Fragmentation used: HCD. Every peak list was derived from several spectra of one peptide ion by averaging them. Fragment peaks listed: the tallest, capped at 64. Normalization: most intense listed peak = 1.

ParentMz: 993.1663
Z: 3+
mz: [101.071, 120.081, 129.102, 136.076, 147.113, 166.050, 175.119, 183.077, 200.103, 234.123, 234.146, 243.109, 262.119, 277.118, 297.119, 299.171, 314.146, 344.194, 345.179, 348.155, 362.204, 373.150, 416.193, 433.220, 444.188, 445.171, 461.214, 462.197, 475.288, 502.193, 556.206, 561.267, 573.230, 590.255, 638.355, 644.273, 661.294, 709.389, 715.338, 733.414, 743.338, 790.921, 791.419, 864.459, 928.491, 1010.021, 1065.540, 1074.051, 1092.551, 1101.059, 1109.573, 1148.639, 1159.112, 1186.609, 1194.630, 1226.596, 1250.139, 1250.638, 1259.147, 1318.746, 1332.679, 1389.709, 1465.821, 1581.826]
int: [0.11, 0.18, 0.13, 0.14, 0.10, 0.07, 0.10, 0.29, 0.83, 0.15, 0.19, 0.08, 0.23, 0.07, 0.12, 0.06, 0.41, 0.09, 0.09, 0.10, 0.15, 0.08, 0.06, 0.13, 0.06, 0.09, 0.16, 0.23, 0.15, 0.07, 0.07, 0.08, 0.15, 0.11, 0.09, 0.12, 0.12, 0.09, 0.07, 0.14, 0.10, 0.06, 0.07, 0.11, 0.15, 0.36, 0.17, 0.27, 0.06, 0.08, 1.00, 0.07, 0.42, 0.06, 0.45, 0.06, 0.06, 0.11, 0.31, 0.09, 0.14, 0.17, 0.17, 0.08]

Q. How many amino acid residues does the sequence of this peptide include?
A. 26 amino acid residues.

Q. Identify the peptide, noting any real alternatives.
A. AQNFEAVAQYQFDFGLRPSVAYLQSK
Match confidence: 99%
Competing matches: none in contention

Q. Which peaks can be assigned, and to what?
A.
147.113,y1 +K
234.146,y2 +S
362.204,y3 +Q
475.288,y4 +L
638.355,y5 +Y
709.389,y6 +A
1148.639,y10
1318.746,y12 +GL
1465.821,y13 +F
733.414,y13 2+
790.921,y14 2+ +D
864.459,y15 2+ +F
928.491,y16 2+ +Q
1010.021,y17 2+ +Y
1074.051,y18 2+ +Q
1109.573,y19 2+ +A
1159.112,y20 2+ +V
1194.630,y21 2+ +A
1259.147,y22 2+ +E
1332.679,y23 2+ +F
1389.709,y24 2+ +N
200.103,b2 +AQ
314.146,b3 +N
461.214,b4 +F
590.255,b5 +E
661.294,b6 +A
129.102,y1-H2O
344.194,y3-H2O
345.179,y3-NH3
791.419,y7-NH3
1065.540,y18-NH3 2+
1101.059,y19-NH3 2+
1250.139,y22-H2O 2+
1250.638,y22-NH3 2+
183.077,b2-NH3
297.119,b3-NH3
444.188,b4-NH3
573.230,b5-NH3
644.273,b6-NH3
743.338,b7-NH3
433.220,a4
234.123,NF-CO internal
243.109,QN internal
262.119,NF internal
277.118,FE internal
299.171,VAQ internal
348.155,FEA internal
462.197,NFEA internal
101.071,immonium Q
120.081,immonium F
136.076,immonium Y

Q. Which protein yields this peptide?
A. Putative outer membrane porin protein NmpC (nmpC, P21420), residues 276 to 301.

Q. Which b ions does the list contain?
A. b2, b3, b4, b5 and b6.

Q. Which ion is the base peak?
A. The ion y19 2+ accounts for m/z 1109.573: the last 19 residues (AQYQFDFGLRPSVAYLQSK), charge 2+.

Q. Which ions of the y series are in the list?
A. y1, y2, y3, y4, y5, y6, y10, y12, y13, y14, y15, y16, y17, y18, y19, y20, y21, y22, y23 and y24.